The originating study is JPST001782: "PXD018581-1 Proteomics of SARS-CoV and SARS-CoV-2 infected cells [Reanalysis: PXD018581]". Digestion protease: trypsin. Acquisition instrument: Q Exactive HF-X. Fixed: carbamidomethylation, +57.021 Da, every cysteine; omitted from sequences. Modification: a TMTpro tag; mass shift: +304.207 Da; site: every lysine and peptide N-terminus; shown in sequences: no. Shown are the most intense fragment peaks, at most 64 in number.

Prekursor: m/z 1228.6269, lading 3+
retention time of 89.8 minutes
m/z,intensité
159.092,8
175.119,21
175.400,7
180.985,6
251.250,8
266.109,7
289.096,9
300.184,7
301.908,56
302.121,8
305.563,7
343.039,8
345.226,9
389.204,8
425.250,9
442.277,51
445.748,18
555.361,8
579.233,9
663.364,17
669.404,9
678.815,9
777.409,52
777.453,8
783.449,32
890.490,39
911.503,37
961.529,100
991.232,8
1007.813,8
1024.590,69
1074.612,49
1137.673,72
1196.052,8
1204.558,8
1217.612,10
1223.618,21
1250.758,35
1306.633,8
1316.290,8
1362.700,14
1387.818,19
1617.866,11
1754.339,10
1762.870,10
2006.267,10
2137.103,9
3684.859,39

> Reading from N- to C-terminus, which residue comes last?
R, arginine.

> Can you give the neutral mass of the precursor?
Result 3682.859 Da; calc: (m/z − 1.00728) × 3.

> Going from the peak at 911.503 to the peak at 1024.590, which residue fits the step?
Measured gap 113.087 versus residue mass 113.084: a match to leucine or isoleucine (L/I).

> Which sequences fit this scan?
ETGANLAICQWGFDDEANHLLLQNNLPAVR
Confidence: confident
Other contenders: -

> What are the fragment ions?
* 961.529 = b7
* 1137.673 = y10
* 1024.590 = y9
* 777.409 = b5
* 442.277 = y4
* 1074.612 = b8
* 890.490 = b6
* 911.503 = y8
* 1250.758 = y11
* 783.449 = y7
* 175.119 = y1
* 1387.818 = y12
* 663.364 = b4
* 1362.700 = b10
* 1217.612 = b9-NH3
* 669.404 = y6
* 425.250 = y4-NH3
* 345.226 = y3
* 289.096 = CQ internal
* 159.092 = immonium W
* 555.361 = y5

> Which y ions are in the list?
y1, y3, y4, y5, y6, y7, y8, y9, y10, y11 and y12.